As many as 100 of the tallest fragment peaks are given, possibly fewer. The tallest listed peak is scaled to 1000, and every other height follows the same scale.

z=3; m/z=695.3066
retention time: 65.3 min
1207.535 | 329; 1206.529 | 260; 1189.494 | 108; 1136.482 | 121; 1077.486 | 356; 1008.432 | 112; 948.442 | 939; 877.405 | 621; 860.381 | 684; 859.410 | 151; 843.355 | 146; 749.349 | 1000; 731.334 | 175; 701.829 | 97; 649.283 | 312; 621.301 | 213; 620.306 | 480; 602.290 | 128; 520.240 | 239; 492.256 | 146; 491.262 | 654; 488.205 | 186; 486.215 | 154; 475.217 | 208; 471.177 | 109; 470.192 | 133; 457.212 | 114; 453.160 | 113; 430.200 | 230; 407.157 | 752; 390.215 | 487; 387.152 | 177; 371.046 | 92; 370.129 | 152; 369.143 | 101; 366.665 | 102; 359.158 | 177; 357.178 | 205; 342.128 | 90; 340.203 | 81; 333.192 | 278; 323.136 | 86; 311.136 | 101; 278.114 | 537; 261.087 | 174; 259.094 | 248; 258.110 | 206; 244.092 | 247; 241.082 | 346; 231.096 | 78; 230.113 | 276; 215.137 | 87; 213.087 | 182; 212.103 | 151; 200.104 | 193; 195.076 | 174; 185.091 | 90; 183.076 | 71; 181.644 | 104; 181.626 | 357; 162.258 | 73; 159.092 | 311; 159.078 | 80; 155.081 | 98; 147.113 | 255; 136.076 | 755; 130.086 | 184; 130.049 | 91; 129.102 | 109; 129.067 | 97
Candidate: YNELETQEEAQEETGWK (prob. 99%)
Chemical formula: C89H130N22O36 | Calculated monoisotopic mass: 2082.9018 Da | Precursor mass error: -1.8 ppm | Matched intensity: 78% | Order taken from the database: Y1-N2, T6-Q7
Fragment annotation: 147.113: y1 | 333.192: y2 | 390.215: y3 | 491.262: y4 | 620.306: y5 | 749.349: y6 | 877.405: y7 | 948.442: y8 | 1077.486: y9 | 1206.529: y10 | 278.114: b2 | 407.157: b3 | 520.240: b4 | 649.283: b5 | 1136.482: b9 | 129.102: y1-H2O | 130.086: y1-NH3 | 602.290: y5-H2O | 731.334: y6-H2O | 366.665: y6-NH3++ | 430.200: y7-H2O++ | 261.087: b2-NH3 | 860.381: b7-H2O | 1189.494: b10-H2O | 159.078: internal-TG | 200.104: internal-AQ | 212.103: internal-TQ-H2O | 213.087: internal-ET-H2O | 230.113: internal-TQ | 231.096: internal-ET | 241.082: internal-EE-H2O | 244.092: internal-NE | 258.110: internal-QE | 259.094: internal-EE | 357.178: internal-NEL | 359.158: internal-ETQ | 369.143: internal-QEE-H2O | 387.152: internal-QEE | 136.076: Imm-Y | 159.092: Imm-W | 1207.535: y10 isotope

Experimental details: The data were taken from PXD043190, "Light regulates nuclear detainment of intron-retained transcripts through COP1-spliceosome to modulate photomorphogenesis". Organism of origin: Arabidopsis thaliana. Protein digestion was performed with trypsin. Acquisition: HCD on Orbitrap Fusion.